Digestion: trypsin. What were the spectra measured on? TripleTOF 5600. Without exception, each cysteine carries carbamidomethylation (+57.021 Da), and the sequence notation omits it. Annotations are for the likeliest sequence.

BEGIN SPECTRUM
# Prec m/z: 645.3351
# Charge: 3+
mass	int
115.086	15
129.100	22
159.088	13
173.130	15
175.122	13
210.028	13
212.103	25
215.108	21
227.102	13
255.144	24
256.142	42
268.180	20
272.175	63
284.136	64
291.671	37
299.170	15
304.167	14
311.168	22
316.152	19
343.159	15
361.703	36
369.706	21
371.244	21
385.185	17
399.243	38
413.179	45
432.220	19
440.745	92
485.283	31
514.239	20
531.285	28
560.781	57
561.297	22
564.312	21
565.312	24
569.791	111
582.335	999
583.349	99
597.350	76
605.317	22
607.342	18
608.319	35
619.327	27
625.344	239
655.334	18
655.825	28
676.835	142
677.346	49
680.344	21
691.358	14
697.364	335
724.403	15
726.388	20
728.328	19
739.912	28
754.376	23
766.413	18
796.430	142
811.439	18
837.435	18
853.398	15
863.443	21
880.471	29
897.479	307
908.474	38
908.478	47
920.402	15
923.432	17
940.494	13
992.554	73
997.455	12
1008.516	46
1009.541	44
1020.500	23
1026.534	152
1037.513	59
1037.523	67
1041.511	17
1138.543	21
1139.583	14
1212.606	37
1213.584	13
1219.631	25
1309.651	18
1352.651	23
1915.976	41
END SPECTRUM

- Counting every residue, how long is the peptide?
  The peptide is 16 residues long.

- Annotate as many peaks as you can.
  175.122 → y1 +R
272.175 → y2 +P
371.244 → y3 +V
485.283 → y4 +N
582.335 → y5 +P
291.671 → y5(2+)
697.364 → y6 +D
796.430 → y7 +V
897.479 → y8 +T
1026.534 → y9 +E
1212.606 → y10 +W
1309.651 → y11 +P
655.334 → y11(2+)
399.243 → b3 +KRN
625.344 → b5 +PE
361.703 → b6(2+) +P
908.474 → b7 +W
1037.513 → b8 +E
1138.543 → b9 +T
569.791 → b9(2+)
619.327 → b10(2+) +V
1352.651 → b11 +D
676.835 → b11(2+)
255.144 → y2-NH3
565.312 → y5-NH3
680.344 → y6-NH3
1008.516 → y9-H2O
268.180 → b2-NH3
607.342 → b5-H2O
608.319 → b5-NH3
304.167 → b5-H2O(2+)
1020.500 → b8-NH3
560.781 → b9-H2O(2+)
1219.631 → b10-H2O
597.350 → a5
212.103 → int. NP
227.102 → int. PE
316.152 → int. TVD
728.328 → int. PWETVD

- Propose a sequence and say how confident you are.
  KRNPEPWETVDPNVPR
Estimated probability: 99%

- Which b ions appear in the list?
  b3, b5, b6, b7, b8, b9, b10 and b11.

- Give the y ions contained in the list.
  y1, y2, y3, y4, y5, y6, y7, y8, y9, y10 and y11.